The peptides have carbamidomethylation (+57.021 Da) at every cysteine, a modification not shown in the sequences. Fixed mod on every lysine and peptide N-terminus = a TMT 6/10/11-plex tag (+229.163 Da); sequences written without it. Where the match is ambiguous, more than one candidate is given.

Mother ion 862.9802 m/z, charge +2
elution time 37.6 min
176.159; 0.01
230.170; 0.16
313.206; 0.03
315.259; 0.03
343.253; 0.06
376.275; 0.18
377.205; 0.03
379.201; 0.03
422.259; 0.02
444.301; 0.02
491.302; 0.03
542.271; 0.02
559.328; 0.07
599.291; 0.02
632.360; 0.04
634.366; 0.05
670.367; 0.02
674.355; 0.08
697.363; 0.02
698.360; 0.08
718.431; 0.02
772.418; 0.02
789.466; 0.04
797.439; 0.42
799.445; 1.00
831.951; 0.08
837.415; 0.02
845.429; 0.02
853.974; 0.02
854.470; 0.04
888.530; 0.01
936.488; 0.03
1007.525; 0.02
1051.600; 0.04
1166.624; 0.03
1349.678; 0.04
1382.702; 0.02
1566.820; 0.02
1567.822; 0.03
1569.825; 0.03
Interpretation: LTDDYVANIDK
Match probability: 0.99
Modifications: only the fixed ones; Formula: C71[13C]8H127N15[15N]2O25; Explained intensity: 33%; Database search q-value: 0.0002; Organism: Oceanidesulfovibrio marinus; Measured neutral mass: 1723.946 Da; Order not fixed by the main ion series: N8-I9
Matched peaks:
m/z 230.170: intact tag
m/z 315.259: a1
m/z 343.253: b1
m/z 376.275: y1
m/z 444.301: b2
m/z 491.302: y2
m/z 559.328: b3
m/z 674.355: b4
m/z 718.431: y4
m/z 789.466: y5
m/z 837.415: b5
m/z 853.974: precursor-H2O(2+)
m/z 854.470: precursor-NH3(2+)
m/z 888.530: y6
m/z 936.488: b6
m/z 1007.525: b7
m/z 1051.600: y7
m/z 1166.624: y8
m/z 1349.678: b10
m/z 1382.702: y10

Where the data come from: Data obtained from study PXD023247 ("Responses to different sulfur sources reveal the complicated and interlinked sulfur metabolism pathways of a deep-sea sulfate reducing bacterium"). Sample from Oceanidesulfovibrio marinus. Proteins were digested with trypsin. Tandem mass spectra were obtained on Q Exactive Plus by means of HCD fragmentation.